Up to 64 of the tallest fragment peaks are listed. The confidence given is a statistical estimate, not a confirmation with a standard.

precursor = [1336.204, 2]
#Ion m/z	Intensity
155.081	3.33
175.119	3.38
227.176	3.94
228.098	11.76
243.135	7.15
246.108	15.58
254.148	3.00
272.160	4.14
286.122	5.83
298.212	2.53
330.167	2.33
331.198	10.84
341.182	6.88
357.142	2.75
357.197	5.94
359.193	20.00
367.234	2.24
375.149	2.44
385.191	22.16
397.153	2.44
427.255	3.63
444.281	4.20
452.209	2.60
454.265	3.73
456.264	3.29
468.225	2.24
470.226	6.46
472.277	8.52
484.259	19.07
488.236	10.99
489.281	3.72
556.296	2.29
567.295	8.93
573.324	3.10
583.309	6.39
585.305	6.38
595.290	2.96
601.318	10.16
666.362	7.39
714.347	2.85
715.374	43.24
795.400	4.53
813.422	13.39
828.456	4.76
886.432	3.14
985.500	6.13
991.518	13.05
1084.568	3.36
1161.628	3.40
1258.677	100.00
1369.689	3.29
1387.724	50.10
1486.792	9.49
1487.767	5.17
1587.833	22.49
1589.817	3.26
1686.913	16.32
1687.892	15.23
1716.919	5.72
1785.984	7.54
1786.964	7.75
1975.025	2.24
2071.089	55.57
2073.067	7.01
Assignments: 155.081 is PG internal, 175.119 is y1, 227.176 is IL internal, 228.098 is b3-H2O, 243.135 is LE internal, 246.108 is b3, 254.148 is SAI-H2O internal, 272.160 is SAI internal, 286.122 is PGM internal, 298.212 is AIL internal, 330.167 is TVE internal, 331.198 is a4, 341.182 is b4-H2O, 359.193 is b4, 385.191 is PGMV internal, 427.255 is AILE internal, 444.281 is a5, 454.265 is b5-H2O, 472.277 is b5, 484.259 is PGMVV internal, 489.281 is y5, 573.324 is a6, 583.309 is b6-H2O, 585.305 is PGMVVT internal, 601.318 is b6, 715.374 is y7, 828.456 is y8, 886.432 is b9, 985.500 is b10, 991.518 is y9, 1084.568 is b11, 1161.628 is y11, 1258.677 is y12, 1387.724 is y13, 1486.792 is y14, 1587.833 is y15, 1686.913 is y16, 1785.984 is y17, 2071.089 is y20
Peptide: SSAILEPGMVVTVEPGIYIPETGGVR - very high, 99%
Monoisotopic mass: 2670.3939 Da
Intensity explained: 80%
Backbone bonds with an ion: 16 of 25
Source protein: Uncharacterized peptidase YqhT (yqhT, P54518)
Observed mass: 2670.393 Da
Order not fixed by the main ion series: S1-A3, P7-M9, G16-I17, P20-E21, T22-V25

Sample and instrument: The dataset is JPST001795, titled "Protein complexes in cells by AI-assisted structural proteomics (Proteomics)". The sample was prepared from Bacillus subtilis subsp. subtilis str. 168. Conditions of this sample: strain: 168. The protein sample was treated with trypsin for digestion. Instrument for these spectra: Q Exactive.